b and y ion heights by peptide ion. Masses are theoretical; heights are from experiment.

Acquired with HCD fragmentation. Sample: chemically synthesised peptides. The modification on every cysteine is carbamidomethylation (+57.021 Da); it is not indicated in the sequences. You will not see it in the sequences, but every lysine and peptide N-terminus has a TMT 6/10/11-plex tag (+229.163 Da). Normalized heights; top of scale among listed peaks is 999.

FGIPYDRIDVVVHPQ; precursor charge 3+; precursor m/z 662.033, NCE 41
-----
147.076 390 (y1)
244.129 999 (y2)
377.239 60 (b1)
381.188 30 (y3)
434.260 150 (b2)
539.798 40 (b7^2)
547.344 240 (b3)
653.853 589 (b9^2)
703.388 240 (b10^2)
752.922 270 (b11^2)
802.456 100 (b12^2)
807.460 10 (b5)
870.985 10 (b13^2)
922.487 50 (b6)
1306.699 40 (b9)
1405.768 30 (b10)
1504.836 30 (b11)
1603.905 10 (b12)
-----

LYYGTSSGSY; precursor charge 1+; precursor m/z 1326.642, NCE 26
-----
343.254 699 (b1)
506.318 999 (b2)
658.268 70 (y7)
669.381 939 (b3)
726.402 470 (b4)
821.331 140 (y8)
827.450 599 (b5)
914.482 430 (b6)
1001.514 280 (b7)
1058.536 220 (b8)
1145.568 310 (b9)
-----

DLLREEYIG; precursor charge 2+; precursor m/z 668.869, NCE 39
-----
189.123 70 (y2)
345.197 999 (b1)
364.237 100 (b4^2)
428.758 50 (b5^2)
458.281 160 (b2)
493.279 320 (b6^2)
571.365 110 (b3)
574.811 150 (b7^2)
631.353 40 (b8^2)
766.373 20 (y6)
879.457 40 (y7)
992.541 500 (y8)
1148.615 20 (b7)
-----

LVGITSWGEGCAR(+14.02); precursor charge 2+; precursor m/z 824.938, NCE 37
-----
189.135 519 (y1)
260.172 50 (y2)
343.254 999 (b1)
442.323 370 (b2)
477.224 300 (y4)
499.344 450 (b3)
612.428 230 (b4)
663.288 120 (y6)
713.476 140 (b5)
800.508 160 (b6)
849.367 90 (y7)
936.399 110 (y8)
986.587 40 (b7)
1037.447 220 (y9)
1150.531 60 (y10)
1172.651 80 (b9)
1207.552 370 (y11)
1306.621 360 (y12)
-----

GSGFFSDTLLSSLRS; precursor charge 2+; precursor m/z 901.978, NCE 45
-----
262.151 130 (y2)
287.192 290 (b1)
374.224 230 (b2)
375.235 190 (y3)
431.245 400 (b3)
462.267 180 (y4)
549.299 130 (y5)
578.314 999 (b4)
662.383 50 (y6)
725.382 420 (b5)
775.467 50 (y7)
812.414 140 (b6)
876.515 360 (y8)
927.441 759 (b7)
991.542 60 (y9)
1028.489 320 (b8)
1078.574 50 (y10)
1141.573 70 (b9)
-----

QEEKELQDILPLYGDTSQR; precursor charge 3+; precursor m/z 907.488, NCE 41
-----
175.119 160 (y1)
303.178 20 (y2)
358.229 100 (b1)
390.210 50 (y3)
487.290 110 (b4^2)
491.257 380 (y4)
551.811 190 (b5^2)
608.353 80 (b6^2)
616.314 90 (b3)
663.306 60 (y6)
672.382 100 (b7^2)
729.896 999 (b8^2)
786.438 120 (b9^2)
826.369 90 (y7)
842.980 50 (b10^2)
939.453 40 (y8)
1036.506 240 (y9)
1102.615 30 (b5)
1149.590 40 (y10)
1262.674 40 (y11)
1458.784 40 (b8)
-----

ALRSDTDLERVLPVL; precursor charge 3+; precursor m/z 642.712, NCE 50
-----
132.102 50 (y1)
231.170 90 (y2)
285.700 130 (b3^2)
301.207 380 (b1)
328.223 90 (y3)
329.216 40 (b4^2)
386.729 400 (b5^2)
413.263 10 (y7^2)
414.291 240 (b2)
437.253 40 (b6^2)
494.767 999 (b7^2)
551.309 130 (b8^2)
570.393 20 (b3)
615.830 190 (b9^2)
693.881 20 (b10^2)
696.477 20 (y6)
825.519 50 (y7)
873.499 10 (b6)
938.603 40 (y8)
988.526 90 (b7)
1101.610 10 (b8)
1154.678 20 (y10)
1230.653 40 (b9)
-----

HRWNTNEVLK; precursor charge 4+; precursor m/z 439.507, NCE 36
-----
245.184 30 (y2^2)
262.169 30 (b2^2)
275.156 20 (b4^3)
346.853 10 (b6^3)
355.208 20 (b3^2)
367.229 30 (b1)
376.276 839 (y1)
412.230 100 (b4^2)
462.754 110 (b5^2)
489.360 999 (y2)
519.775 749 (b6^2)
523.330 20 (b2)
584.296 889 (b7^2)
588.428 50 (y3)
633.831 50 (b8^2)
1038.543 30 (b6)
1167.586 30 (b7)
-----

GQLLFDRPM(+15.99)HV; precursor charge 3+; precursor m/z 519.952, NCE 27
-----
118.086 155 (y1)
255.145 239 (y2)
328.171 295 (y5^2)
415.250 394 (b2)
459.219 155 (y7^2)
515.761 42 (y8^2)
528.334 999 (b3)
530.311 324 (b7^2)
578.837 42 (b8^2)
641.418 352 (b4)
652.355 957 (b9^2)
655.334 42 (y5)
720.885 943 (b10^2)
770.361 155 (y6)
788.487 28 (b5)
903.514 155 (b6)
917.430 352 (y7)
1030.514 42 (y8)
-----

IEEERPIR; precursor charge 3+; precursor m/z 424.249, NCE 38
-----
175.119 659 (y1)
193.132 160 (y3^2)
271.182 310 (y4^2)
288.203 130 (y2)
335.703 879 (y5^2)
343.254 430 (b1)
385.256 999 (y3)
400.225 250 (y6^2)
443.745 250 (b5^2)
464.746 130 (y7^2)
472.297 589 (b2)
492.272 60 (b6^2)
601.339 410 (b3)
730.382 130 (b4)
-----

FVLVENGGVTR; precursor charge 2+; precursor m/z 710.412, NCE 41
-----
175.119 649 (y1)
276.167 120 (y2)
375.235 30 (y3)
377.239 999 (b1)
432.257 90 (y4)
476.307 729 (b2)
489.278 130 (y5)
589.391 769 (b3)
603.321 450 (y6)
688.460 460 (b4)
732.363 170 (y7)
817.502 280 (b5)
831.432 270 (y8)
931.545 60 (b6)
944.516 380 (y9)
988.567 70 (b7)
1043.584 410 (y10)
1045.588 240 (b8)
1144.656 20 (b9)
-----